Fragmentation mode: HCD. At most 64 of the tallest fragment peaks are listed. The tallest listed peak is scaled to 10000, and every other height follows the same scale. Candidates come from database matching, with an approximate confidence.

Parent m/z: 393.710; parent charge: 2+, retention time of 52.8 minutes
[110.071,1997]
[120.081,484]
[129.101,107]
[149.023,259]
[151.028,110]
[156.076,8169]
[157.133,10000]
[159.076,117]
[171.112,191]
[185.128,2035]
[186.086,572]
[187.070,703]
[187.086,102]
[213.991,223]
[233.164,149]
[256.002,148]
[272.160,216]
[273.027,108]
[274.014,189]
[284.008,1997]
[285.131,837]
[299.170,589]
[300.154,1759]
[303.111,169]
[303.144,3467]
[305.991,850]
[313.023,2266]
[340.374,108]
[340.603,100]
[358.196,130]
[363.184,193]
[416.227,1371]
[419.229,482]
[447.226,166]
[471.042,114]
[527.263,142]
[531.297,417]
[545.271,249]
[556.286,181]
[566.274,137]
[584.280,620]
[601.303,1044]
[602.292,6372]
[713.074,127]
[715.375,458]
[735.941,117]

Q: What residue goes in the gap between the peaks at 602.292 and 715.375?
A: The gap equals 113.083 and corresponds to leucine or isoleucine (L/I), which has a residue mass of 113.084.

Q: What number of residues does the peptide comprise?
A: 7 residues in total.

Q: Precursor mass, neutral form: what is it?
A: Neutral mass = 2 × (m/z − 1.00728) = 785.405 Da.

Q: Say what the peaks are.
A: y1 = 156.076, y2 = 303.144, y3 = 416.227, y4 = 545.271, y5 = 602.292, y6 = 715.375, b2 = 185.128, y2-18 = 285.131, y4-18 = 527.263, a2 = 157.133, internal GQ[Deamidated]-28 = 159.076, internal LG = 171.112, internal GQ[Deamidated] = 187.070, internal LGQ[Deamidated] = 300.154, imm(H) = 110.071, imm(F) = 120.081

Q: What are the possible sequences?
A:
#1 ALGQ[Deamidated]LFH (very high, 99%)

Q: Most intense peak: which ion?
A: You are looking at a2 at m/z 157.133, which corresponds to the first 2 residues (AL), charge 1+, minus CO.

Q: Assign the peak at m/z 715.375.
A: m/z 715.375 is identified as y6, representing the last 6 residues (LGQLFH), charge 1+.

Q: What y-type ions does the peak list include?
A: y1, y2, y3, y4, y5 and y6.

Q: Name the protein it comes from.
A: Zyxin (ZYX, Q15942), residues 400 to 406.